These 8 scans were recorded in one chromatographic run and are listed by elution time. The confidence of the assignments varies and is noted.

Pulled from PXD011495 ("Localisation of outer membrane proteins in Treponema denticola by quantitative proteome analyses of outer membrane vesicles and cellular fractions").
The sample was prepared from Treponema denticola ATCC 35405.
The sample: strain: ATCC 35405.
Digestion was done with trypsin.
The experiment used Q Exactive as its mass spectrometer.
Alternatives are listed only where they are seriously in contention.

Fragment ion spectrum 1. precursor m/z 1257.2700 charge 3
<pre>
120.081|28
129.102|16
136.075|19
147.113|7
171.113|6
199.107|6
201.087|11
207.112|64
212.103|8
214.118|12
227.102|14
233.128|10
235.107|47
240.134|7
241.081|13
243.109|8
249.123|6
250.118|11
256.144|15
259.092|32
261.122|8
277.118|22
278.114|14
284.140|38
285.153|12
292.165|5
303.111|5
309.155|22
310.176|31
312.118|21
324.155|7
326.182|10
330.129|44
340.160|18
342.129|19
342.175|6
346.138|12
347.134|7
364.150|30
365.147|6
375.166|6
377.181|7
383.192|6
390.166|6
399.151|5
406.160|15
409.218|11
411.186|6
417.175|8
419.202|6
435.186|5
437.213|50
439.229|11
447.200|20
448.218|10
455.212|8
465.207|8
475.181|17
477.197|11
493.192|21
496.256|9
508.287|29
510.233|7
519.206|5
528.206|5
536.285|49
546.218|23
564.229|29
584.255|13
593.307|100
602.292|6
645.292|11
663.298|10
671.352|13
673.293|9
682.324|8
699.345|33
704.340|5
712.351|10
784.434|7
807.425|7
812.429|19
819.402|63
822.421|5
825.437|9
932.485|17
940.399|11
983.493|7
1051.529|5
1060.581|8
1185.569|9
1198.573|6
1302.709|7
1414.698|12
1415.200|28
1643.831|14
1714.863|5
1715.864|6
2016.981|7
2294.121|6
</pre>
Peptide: SFEEAVNYPPNQVYIGNMAPEDLEKLPEPWYK picked at isotope +2 - 0.80; else SFEEAVNYPPN(+0.98)QVYIGNMAPEDLEKLPEPWYK picked at isotope +1 - 0.10
A deamidated peptide is hard to tell from a heavier isotope of the unmodified one.
Assignments under the best match:
| m/z | ion |
|---|---|
| 120.08 | F immonium |
| 129.10 | y_1-H2O |
| 136.08 | Y immonium |
| 147.11 | y_1 |
| 207.11 | a_2 |
| 235.11 | b_2 |
| 285.15 | internal AVN |
| 292.17 | y_2-H2O |
| 303.11 | internal GNM |
| 309.16 | internal PPN |
| 310.18 | y_2 |
| 312.12 | internal EEA-H2O |
| 324.16 | internal PEP |
| 330.13 | internal EEA |
| 340.16 | internal PNQ |
| 342.13 | internal PED |
| 342.18 | internal NQV |
| 346.14 | b_3-H2O |
| 364.15 | b_3 |
| 375.17 | internal NYP |
| 377.18 | internal VNY |
| 406.16 | internal FEE |
| 437.21 | internal PPNQ |
| 439.23 | internal PNQV |
| 447.20 | internal PWY |
| 448.22 | internal AVNY |
| 455.21 | internal PEDL |
| 475.18 | b_4-H2O |
| 477.20 | internal FEEA |
| 493.19 | b_4 |
| 496.26 | y_3 |
| 510.23 | internal PEPW |
| 536.29 | internal PPNQV |
| 546.22 | b_5-H2O |
| 564.23 | b_5 |
| 584.26 | internal PEDLE |
| 593.31 | y_4 |
| 602.29 | internal PNQVY |
| 645.29 | b_6-H2O |
| 663.30 | b_6 |
| 673.29 | internal PEPWY |
| 699.35 | internal PPNQVY |
| 704.34 | y_5-H2O |
| 712.35 | internal PEDLEK |
| 819.40 | y_6 |
| 822.42 | y_13++ |
| 932.49 | y_7 |
| 940.40 | b_8 |
| 1060.58 | y_8 |
| 1302.71 | y_10 |
| 1414.70 | y_24++ |
| 1415.20 | y_24++ isotope |
| 1643.83 | y_13 |
| 1714.86 | y_14 |
| 1715.86 | y_14 isotope |
| 2016.98 | y_17 |

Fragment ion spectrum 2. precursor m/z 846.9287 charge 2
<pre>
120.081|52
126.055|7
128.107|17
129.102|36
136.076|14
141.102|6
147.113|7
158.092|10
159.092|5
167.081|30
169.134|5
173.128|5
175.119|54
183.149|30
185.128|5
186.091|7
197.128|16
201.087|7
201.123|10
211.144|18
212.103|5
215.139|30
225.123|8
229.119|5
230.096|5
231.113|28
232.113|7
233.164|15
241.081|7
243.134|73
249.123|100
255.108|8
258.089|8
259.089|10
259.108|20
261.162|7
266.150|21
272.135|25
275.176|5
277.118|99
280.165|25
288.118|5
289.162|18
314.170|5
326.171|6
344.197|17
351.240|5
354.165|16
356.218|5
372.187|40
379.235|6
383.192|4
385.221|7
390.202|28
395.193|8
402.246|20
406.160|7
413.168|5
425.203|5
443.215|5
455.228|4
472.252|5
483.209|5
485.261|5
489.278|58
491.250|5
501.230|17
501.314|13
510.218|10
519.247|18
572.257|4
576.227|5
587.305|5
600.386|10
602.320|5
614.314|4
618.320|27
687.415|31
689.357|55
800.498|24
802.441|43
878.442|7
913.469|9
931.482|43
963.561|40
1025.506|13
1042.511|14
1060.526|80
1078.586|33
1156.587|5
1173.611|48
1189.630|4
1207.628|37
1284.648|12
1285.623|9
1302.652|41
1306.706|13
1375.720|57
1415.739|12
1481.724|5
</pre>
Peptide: EFIEIEELAESLNR picked at isotope +1 - 0.99
Assignments:
| m/z | ion |
|---|---|
| 120.08 | F immonium |
| 158.09 | y_1-NH3 |
| 173.13 | internal SL-CO |
| 175.12 | y_1 |
| 185.13 | internal LA |
| 201.09 | internal AE |
| 201.12 | internal SL |
| 215.14 | internal IE-CO |
| 225.12 | internal IE-H2O |
| 243.13 | internal IE |
| 249.12 | a_2 |
| 259.11 | b_2-H2O |
| 272.14 | y_2-NH3 |
| 277.12 | b_2 |
| 288.12 | internal AES |
| 289.16 | y_2 |
| 314.17 | internal ELA |
| 356.22 | internal IEI |
| 385.22 | y_3-NH3 |
| 390.20 | b_3 |
| 402.25 | y_3 |
| 443.22 | internal EELA |
| 472.25 | y_4-NH3 |
| 485.26 | internal IEIE |
| 489.28 | y_4 |
| 491.25 | a_4 |
| 501.23 | b_4-H2O |
| 519.25 | b_4 |
| 587.31 | y_10++ |
| 614.31 | b_5-H2O |
| 618.32 | y_5 |
| 689.36 | y_6 |
| 802.44 | y_7 |
| 913.47 | y_8-H2O |
| 931.48 | y_8 |
| 1042.51 | y_9-H2O |
| 1060.53 | y_9 |
| 1156.59 | y_10-NH3 |
| 1173.61 | y_10 |
| 1284.65 | y_11-H2O |
| 1285.62 | y_11-NH3 |
| 1302.65 | y_11 |
| 1415.74 | y_12 |

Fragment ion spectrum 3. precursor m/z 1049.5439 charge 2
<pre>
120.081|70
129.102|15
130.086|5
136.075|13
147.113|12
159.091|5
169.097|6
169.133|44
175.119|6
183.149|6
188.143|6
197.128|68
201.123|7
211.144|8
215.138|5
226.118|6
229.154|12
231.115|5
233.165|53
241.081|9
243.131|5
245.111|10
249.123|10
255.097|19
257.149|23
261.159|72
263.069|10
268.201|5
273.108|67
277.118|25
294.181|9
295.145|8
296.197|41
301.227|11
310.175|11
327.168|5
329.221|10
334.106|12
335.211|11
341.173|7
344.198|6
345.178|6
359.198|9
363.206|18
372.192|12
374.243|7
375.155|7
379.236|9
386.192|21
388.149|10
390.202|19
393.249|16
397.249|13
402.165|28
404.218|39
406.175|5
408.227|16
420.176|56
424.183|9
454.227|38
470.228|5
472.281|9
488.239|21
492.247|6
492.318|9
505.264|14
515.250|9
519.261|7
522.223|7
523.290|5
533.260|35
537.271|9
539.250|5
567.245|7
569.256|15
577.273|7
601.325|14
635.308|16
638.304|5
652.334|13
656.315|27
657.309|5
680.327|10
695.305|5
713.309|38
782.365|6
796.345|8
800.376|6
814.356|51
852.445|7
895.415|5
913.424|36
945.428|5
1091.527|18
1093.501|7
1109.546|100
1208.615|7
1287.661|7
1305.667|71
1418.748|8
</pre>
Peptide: FLEE(+14.02)FLPVPVVTGSDGSYK - 0.70; else FLE(+14.02)EFLPVPVVTGSDGSYK - 0.20
The fragments leave the site open.
Assignments under the best match:
| m/z | ion |
|---|---|
| 120.08 | F immonium |
| 129.10 | y_1-H2O |
| 130.09 | y_1-NH3 |
| 136.08 | Y immonium |
| 147.11 | y_1 |
| 169.13 | internal PV-CO |
| 183.15 | internal LP-CO |
| 197.13 | internal PV |
| 201.12 | internal VT |
| 211.14 | internal LP |
| 215.14 | internal LE-CO |
| 233.17 | a_2 |
| 243.13 | internal LE |
| 245.11 | internal EE(+14.02)-CO |
| 255.10 | internal EE(+14.02)-H2O |
| 261.16 | b_2 |
| 273.11 | internal EE(+14.02) |
| 294.18 | internal PVP |
| 296.20 | internal VPV |
| 310.18 | y_2 |
| 345.18 | internal VTGS |
| 372.19 | b_3-H2O |
| 386.19 | internal LEE(+14.02) |
| 390.20 | b_3 |
| 393.25 | internal PVPV |
| 402.17 | internal EE(+14.02)F-H2O |
| 404.22 | internal E(+14.02)FL |
| 420.18 | internal EE(+14.02)F |
| 454.23 | y_4 |
| 492.32 | internal PVPVV |
| 505.26 | a_4 |
| 515.25 | b_4-H2O |
| 533.26 | b_4 |
| 569.26 | y_5 |
| 652.33 | a_5 |
| 680.33 | b_5 |
| 695.31 | y_7-H2O |
| 713.31 | y_7 |
| 796.35 | y_8-H2O |
| 814.36 | y_8 |
| 895.42 | y_9-H2O |
| 913.42 | y_9 |
| 1091.53 | y_11-H2O |
| 1109.55 | y_11 |
| 1208.62 | y_12 |
| 1287.66 | y_13-H2O |
| 1305.67 | y_13 |
| 1418.75 | y_14 |

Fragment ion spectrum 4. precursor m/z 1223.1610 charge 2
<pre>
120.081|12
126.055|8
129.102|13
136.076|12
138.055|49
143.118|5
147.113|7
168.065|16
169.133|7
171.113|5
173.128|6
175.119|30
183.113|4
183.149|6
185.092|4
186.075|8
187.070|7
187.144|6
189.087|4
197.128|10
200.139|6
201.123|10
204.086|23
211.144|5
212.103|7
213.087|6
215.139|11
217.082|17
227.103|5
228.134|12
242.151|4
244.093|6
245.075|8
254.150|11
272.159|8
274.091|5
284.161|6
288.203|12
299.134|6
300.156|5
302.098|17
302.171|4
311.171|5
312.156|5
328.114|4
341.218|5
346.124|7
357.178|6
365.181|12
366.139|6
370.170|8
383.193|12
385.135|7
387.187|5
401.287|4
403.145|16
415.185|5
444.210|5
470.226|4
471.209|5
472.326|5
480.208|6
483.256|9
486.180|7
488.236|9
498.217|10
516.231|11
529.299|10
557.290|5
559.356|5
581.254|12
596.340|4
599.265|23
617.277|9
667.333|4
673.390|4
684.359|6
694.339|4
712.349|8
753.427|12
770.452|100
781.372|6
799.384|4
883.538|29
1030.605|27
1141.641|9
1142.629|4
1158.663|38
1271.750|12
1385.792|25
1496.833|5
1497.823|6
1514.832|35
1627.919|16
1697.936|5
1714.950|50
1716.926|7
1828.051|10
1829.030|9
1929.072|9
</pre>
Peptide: TDEGLTISIENIQFLPNSAILR picked at isotope +1 - 0.99
Assignments:
| m/z | ion |
|---|---|
| 120.08 | F immonium |
| 143.12 | internal GL-CO |
| 171.11 | internal GL |
| 173.13 | internal IS-CO |
| 175.12 | y_1 |
| 183.11 | internal IS-H2O |
| 183.15 | internal LP-CO |
| 187.07 | internal EG |
| 187.14 | internal LT-CO |
| 189.09 | a_2 |
| 197.13 | internal LT-H2O |
| 200.14 | internal NI-CO |
| 201.12 | internal IS |
| 211.14 | internal LP |
| 212.10 | internal PN |
| 215.14 | internal LT |
| 217.08 | b_2 |
| 228.13 | internal NI |
| 242.15 | internal IQ |
| 244.09 | internal EN |
| 245.08 | internal DE |
| 254.15 | internal GLT-H2O |
| 272.16 | internal GLT |
| 284.16 | internal TIS-H2O |
| 288.20 | y_2 |
| 299.13 | internal PNS |
| 300.16 | internal EGL |
| 302.10 | internal DEG |
| 302.17 | internal TIS |
| 328.11 | b_3-H2O |
| 346.12 | b_3 |
| 357.18 | internal IEN |
| 370.17 | internal PNSA |
| 385.14 | b_4-H2O |
| 401.29 | y_3 |
| 403.15 | b_4 |
| 415.19 | internal DEGL |
| 444.21 | internal SIEN |
| 472.33 | y_4 |
| 483.26 | internal PNSAI |
| 488.24 | a_5 |
| 498.22 | b_5-H2O |
| 516.23 | b_5 |
| 559.36 | y_5 |
| 596.34 | internal PNSAIL |
| 599.27 | b_6-H2O |
| 617.28 | b_6 |
| 712.35 | b_7-H2O |
| 753.43 | y_7-NH3 |
| 770.45 | y_7 |
| 799.38 | b_8-H2O |
| 883.54 | y_8 |
| 1030.61 | y_9 |
| 1141.64 | y_10-NH3 |
| 1158.66 | y_10 |
| 1271.75 | y_11 |
| 1385.79 | y_12 |
| 1496.83 | y_13-H2O |
| 1514.83 | y_13 |
| 1627.92 | y_14 |
| 1697.94 | y_15-NH3 |
| 1714.95 | y_15 |
| 1929.07 | y_17 |

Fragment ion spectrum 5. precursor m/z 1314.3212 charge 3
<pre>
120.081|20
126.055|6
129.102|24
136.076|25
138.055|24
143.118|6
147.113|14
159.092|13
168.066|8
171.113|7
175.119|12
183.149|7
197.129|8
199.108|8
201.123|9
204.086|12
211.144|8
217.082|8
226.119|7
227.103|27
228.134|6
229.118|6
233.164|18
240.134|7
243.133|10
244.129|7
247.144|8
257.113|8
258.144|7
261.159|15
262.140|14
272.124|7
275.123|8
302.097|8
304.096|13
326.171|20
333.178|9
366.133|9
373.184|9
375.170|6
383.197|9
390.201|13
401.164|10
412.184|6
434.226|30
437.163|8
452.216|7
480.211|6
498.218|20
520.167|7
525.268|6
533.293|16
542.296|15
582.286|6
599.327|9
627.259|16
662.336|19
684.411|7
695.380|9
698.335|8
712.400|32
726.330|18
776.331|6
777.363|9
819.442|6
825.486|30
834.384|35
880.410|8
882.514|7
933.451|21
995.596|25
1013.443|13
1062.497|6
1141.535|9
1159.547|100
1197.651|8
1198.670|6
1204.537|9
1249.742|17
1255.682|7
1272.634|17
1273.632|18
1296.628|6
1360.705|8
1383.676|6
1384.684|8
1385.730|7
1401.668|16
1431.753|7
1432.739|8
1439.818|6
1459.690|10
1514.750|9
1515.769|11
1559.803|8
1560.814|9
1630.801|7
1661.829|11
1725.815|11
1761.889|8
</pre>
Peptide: KEGNIGIIGISDYAQSEMGDVVFIELPEVGDEVTADK picked at isotope +3 - 0.99
Assignments:
| m/z | ion |
|---|---|
| 120.08 | F immonium |
| 129.10 | y_1-H2O |
| 136.08 | Y immonium |
| 143.12 | internal IG-CO |
| 147.11 | y_1 |
| 171.11 | internal IG |
| 183.15 | internal LP-CO |
| 199.11 | internal PE-CO |
| 201.12 | internal IS |
| 211.14 | internal LP |
| 217.08 | internal SE |
| 227.10 | internal PE |
| 228.13 | internal NI |
| 229.12 | internal EV |
| 233.16 | internal FI-CO |
| 240.13 | b_2-H2O |
| 243.13 | internal IE |
| 244.13 | y_2-H2O |
| 247.14 | internal VF |
| 258.14 | b_2 |
| 261.16 | internal FI |
| 262.14 | y_2 |
| 272.12 | internal GDV |
| 302.10 | internal GDE |
| 304.10 | internal MGD |
| 326.17 | internal PEV |
| 333.18 | y_3 |
| 390.20 | internal FIE |
| 401.16 | internal EVGD |
| 412.18 | b_4-NH3 |
| 434.23 | y_4 |
| 498.22 | internal PEVGD |
| 525.27 | b_5-NH3 |
| 533.29 | y_5 |
| 542.30 | b_5 |
| 582.29 | b_6-NH3 |
| 599.33 | b_12++ |
| 627.26 | internal PEVGDE |
| 662.34 | y_6 |
| 695.38 | b_7-NH3 |
| 712.40 | b_7 |
| 777.36 | y_7 |
| 825.49 | b_8 |
| 834.38 | y_8 |
| 882.51 | b_9 |
| 933.45 | y_9 |
| 995.60 | b_10 |
| 1062.50 | y_10 |
| 1141.54 | y_11-H2O |
| 1159.55 | y_11 |
| 1197.65 | b_12 |
| 1272.63 | y_12 |
| 1273.63 | y_12 isotope |
| 1360.71 | b_13 |
| 1383.68 | y_13-H2O |
| 1384.68 | y_13-H2O isotope |
| 1401.67 | y_13 |
| 1431.75 | b_14 |
| 1514.75 | y_14 |
| 1559.80 | b_15 |
| 1560.81 | b_15 isotope |
| 1661.83 | y_15 |

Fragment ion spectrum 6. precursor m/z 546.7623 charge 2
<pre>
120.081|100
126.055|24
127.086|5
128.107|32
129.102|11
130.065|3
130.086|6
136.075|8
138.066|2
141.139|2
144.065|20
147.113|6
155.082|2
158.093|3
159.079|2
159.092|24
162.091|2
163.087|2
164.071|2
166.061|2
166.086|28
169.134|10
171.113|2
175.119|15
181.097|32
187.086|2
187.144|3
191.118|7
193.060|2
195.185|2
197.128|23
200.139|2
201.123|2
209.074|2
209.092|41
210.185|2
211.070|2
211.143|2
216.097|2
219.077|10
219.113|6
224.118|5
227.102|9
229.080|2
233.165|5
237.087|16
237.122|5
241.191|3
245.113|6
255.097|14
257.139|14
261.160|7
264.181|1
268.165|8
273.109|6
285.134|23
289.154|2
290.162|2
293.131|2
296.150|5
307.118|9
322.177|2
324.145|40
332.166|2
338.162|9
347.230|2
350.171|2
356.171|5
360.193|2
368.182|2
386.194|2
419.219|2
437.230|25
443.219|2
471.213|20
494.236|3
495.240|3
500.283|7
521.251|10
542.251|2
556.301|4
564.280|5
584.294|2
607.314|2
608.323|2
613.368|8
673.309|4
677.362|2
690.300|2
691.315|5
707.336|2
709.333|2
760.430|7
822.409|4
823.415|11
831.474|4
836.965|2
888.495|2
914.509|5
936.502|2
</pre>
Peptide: (+42.01)-ETLWHFAF - 0.75; else something unlisted - 0.25
Assignments:
| m/z | ion |
|---|---|
| 120.08 | F immonium |
| 144.07 | a_1 |
| 159.09 | W immonium |
| 166.09 | y_1 |
| 219.11 | y_2-H2O |
| 237.12 | y_2 |
| 245.11 | a_2 |
| 255.10 | b_2-H2O |
| 273.11 | b_2 |
| 356.17 | internal HFA |
| 368.18 | b_3-H2O |
| 386.19 | b_3 |
| 437.23 | internal LWH |
| 471.21 | internal WHF |
| 521.25 | y_4 |
| 542.25 | internal WHFA |
| 691.32 | b_5-H2O |
| 707.34 | y_5 |
| 709.33 | b_5 |

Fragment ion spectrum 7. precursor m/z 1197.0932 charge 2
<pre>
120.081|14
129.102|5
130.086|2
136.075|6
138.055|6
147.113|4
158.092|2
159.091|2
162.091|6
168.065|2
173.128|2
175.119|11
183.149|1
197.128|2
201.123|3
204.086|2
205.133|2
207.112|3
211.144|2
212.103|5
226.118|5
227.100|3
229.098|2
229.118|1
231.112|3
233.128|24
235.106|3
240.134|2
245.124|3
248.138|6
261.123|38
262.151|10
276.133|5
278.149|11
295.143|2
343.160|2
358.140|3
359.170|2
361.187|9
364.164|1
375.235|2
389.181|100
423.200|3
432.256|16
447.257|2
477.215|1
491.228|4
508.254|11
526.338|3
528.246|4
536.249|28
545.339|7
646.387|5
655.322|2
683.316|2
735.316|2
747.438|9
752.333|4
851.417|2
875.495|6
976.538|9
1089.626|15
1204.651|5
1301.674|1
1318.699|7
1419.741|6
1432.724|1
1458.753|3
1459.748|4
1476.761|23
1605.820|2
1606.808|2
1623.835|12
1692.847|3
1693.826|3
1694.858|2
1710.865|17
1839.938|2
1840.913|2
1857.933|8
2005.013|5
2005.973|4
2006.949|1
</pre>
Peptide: (+26.02)-YAQFFSFGTNDLTQTTLGLSR - 0.85; else something unlisted - 0.15
Assignments:
| m/z | ion |
|---|---|
| 120.08 | F immonium |
| 136.08 | Y immonium |
| 158.09 | y_1-NH3 |
| 162.09 | a_1 |
| 173.13 | internal LS-CO |
| 175.12 | y_1 |
| 201.12 | internal LS |
| 207.11 | internal FS-CO |
| 229.12 | internal DL |
| 233.13 | a_2 |
| 235.11 | internal FS |
| 245.12 | y_2-NH3 |
| 248.14 | internal QF-CO |
| 261.12 | b_2 |
| 262.15 | y_2 |
| 276.13 | internal QF |
| 295.14 | internal FF |
| 343.16 | internal NDL |
| 361.19 | a_3 |
| 375.24 | y_3 |
| 389.18 | b_3 |
| 423.20 | internal QFF |
| 432.26 | y_4 |
| 508.25 | a_4 |
| 536.25 | b_4 |
| 545.34 | y_5 |
| 646.39 | y_6 |
| 655.32 | a_5 |
| 683.32 | b_5 |
| 747.44 | y_7 |
| 752.33 | b_6-H2O |
| 875.50 | y_8 |
| 976.54 | y_9 |
| 1089.63 | y_10 |
| 1204.65 | y_11 |
| 1301.67 | y_12-NH3 |
| 1318.70 | y_12 |
| 1419.74 | y_13 |
| 1458.75 | y_14-H2O |
| 1459.75 | y_14-NH3 |
| 1476.76 | y_14 |
| 1605.82 | y_15-H2O |
| 1606.81 | y_15-NH3 |
| 1623.84 | y_15 |
| 1692.85 | y_16-H2O |
| 1693.83 | y_16-NH3 |
| 1710.87 | y_16 |
| 1840.91 | y_17-NH3 |
| 1857.93 | y_17 |
| 2005.01 | y_18 |

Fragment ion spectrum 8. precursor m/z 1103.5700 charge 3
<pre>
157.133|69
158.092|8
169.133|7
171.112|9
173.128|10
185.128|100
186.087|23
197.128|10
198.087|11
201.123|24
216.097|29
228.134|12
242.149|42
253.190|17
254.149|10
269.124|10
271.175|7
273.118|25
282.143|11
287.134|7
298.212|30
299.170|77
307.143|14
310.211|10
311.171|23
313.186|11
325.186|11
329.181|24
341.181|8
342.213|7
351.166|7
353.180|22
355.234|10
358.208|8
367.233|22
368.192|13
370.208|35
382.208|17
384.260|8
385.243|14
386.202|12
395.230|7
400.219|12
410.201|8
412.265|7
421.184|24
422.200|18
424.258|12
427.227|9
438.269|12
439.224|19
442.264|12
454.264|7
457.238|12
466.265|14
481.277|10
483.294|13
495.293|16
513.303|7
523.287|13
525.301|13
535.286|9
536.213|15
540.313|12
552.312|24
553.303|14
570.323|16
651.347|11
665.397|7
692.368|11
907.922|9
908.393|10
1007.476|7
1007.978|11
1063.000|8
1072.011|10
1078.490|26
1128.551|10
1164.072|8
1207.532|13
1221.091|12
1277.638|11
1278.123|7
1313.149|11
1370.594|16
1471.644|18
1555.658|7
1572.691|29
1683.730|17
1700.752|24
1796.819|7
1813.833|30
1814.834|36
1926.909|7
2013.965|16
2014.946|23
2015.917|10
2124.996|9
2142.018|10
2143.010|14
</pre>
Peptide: ALLSQGLALNAIQ(+0.98)SIIQTTYEGLRTDDNC(+57.02)K picked at isotope +1 - 0.80; else ALLSQGLALN(+0.98)AIQSIIQTTYEGLRTDDNC(+57.02)K picked at isotope +1 - 0.10
Assignments under the best match:
| m/z | ion |
|---|---|
| 157.13 | a_2 |
| 158.09 | internal QG-CO |
| 171.11 | internal GL |
| 173.13 | internal LS-CO |
| 185.13 | b_2 |
| 186.09 | internal QG |
| 198.09 | internal SQ-H2O |
| 201.12 | internal LS |
| 216.10 | internal SQ |
| 228.13 | internal LN |
| 242.15 | internal IQ |
| 273.12 | internal SQG |
| 298.21 | b_3 |
| 299.17 | internal QGL |
| 307.14 | y_2 |
| 311.17 | internal LSQ-H2O |
| 329.18 | internal LSQ |
| 355.23 | internal IIQ |
| 367.23 | b_4-H2O |
| 370.21 | internal QGLA |
| 385.24 | b_4 |
| 386.20 | internal LSQG |
| 421.18 | y_3 |
| 442.26 | internal LLSQ |
| 495.29 | b_5-H2O |
| 513.30 | b_5 |
| 536.21 | y_4 |
| 552.31 | b_6-H2O |
| 553.30 | b_6-NH3 |
| 570.32 | b_6 |
| 665.40 | b_7-H2O |
| 908.39 | y_7 |
| 1007.48 | y_17++ |
| 1007.98 | y_17++ isotope |
| 1063.00 | y_18-H2O++ |
| 1072.01 | y_18++ |
| 1078.49 | y_9 |
| 1128.55 | y_19++ |
| 1164.07 | y_20++ |
| 1207.53 | y_10 |
| 1221.09 | y_21++ |
| 1277.64 | y_22++ |
| 1313.15 | y_23++ |
| 1370.59 | y_11 |
| 1471.64 | y_12 |
| 1555.66 | y_13-NH3 |
| 1572.69 | y_13 |
| 1683.73 | y_14-NH3 |
| 1700.75 | y_14 |
| 1796.82 | y_15-NH3 |
| 1813.83 | y_15 |
| 1814.83 | y_15 isotope |
| 1926.91 | y_16 |
| 2013.97 | y_17 |
| 2125.00 | y_18-H2O |
| 2143.01 | y_18 |